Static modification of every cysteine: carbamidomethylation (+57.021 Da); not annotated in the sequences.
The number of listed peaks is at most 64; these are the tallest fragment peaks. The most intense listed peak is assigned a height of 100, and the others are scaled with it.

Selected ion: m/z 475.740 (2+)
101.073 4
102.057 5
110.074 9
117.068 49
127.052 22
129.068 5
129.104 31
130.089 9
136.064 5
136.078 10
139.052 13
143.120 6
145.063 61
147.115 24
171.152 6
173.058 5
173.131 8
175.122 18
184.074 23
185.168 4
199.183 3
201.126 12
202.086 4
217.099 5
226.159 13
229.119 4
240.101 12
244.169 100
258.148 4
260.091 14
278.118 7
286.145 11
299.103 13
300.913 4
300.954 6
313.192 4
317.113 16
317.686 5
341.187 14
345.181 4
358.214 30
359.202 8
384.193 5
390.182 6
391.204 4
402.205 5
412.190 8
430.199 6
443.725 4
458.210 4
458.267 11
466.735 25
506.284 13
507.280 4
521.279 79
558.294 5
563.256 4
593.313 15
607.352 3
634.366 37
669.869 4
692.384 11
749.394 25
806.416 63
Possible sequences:
1) GSGDIYNPK (confidence 99%)
Theoretical neutral mass: 949.4505 Da
Explained intensity: 77%
Backbone bonds with an ion: 7 of 8
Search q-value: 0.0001
Species: Brochothrix thermosphacta
Residues the ladder does not order: G1-S2
Ions assigned: a2 = 117.068 | b2-H2O = 127.052 | y1-H2O = 129.104 | y1-NH3 = 130.089 | imm(Y) = 136.078 | b2 = 145.063 | y1 = 147.115 | internal GD = 173.058 | b3-H2O = 184.074 | internal DI-CO = 201.126 | b3 = 202.086 | y2-H2O = 226.159 | internal DI = 229.119 | y2 = 244.169 | internal SGD = 260.091 | internal YN = 278.118 | internal GDI = 286.145 | b4-H2O = 299.103 | b4 = 317.113 | y5^2+ = 317.686 | y3-NH3 = 341.187 | y3 = 358.214 | internal IYN = 391.204 | a5 = 402.205 | b5-H2O = 412.190 | b5 = 430.199 | precursor-H2O^2+ = 466.735 | y4 = 521.279 | y5 = 634.366 | y6 = 749.394 | y7 = 806.416

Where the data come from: The sample: material: bacterial cells; medium: meat simulation medium; time: exponential growth phase. Protein digestion was performed with trypsin. Instrument used: Q Exactive HF-X. Fragmentation used: HCD.